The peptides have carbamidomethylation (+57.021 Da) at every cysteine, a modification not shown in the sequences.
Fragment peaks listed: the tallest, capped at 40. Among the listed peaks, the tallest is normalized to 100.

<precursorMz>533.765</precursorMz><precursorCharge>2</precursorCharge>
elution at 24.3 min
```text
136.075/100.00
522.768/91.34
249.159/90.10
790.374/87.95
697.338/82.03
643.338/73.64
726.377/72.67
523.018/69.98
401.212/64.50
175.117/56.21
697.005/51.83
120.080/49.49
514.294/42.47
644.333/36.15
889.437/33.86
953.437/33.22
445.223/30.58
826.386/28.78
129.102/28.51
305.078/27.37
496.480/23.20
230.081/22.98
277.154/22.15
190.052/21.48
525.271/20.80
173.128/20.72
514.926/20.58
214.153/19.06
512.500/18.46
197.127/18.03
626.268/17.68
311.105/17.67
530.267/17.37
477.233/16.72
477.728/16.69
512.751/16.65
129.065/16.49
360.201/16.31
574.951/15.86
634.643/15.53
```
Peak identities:
m/z 175.117: y1 +R
m/z 401.212: y3 +PE
m/z 514.294: y4 +L
m/z 643.338: y5 +E
m/z 790.374: y6 +M[+15.9949]
m/z 953.437: y7 +Y
m/z 277.154: b2 +IY
m/z 726.377: y6-CH4SO
m/z 889.437: y7-CH4SO
m/z 249.159: a2
m/z 136.075: immonium Y
Suggested sequence: IYM[+15.9949]ELPER
Est. probability: 0.99
Matched intensity: 44%
Cleavages seen: 6 of 7
From protein: Autophagy-related protein 11 C-terminal domain-containing protein (epg-7, Q22342)
Organism: Caenorhabditis elegans
Order taken from the database: P6-E7

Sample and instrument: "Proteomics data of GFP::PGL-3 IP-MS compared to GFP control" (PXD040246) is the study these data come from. The sample comes from Caenorhabditis elegans. Digestion protease: trypsin. Acquired on Orbitrap Exploris 480 with HCD.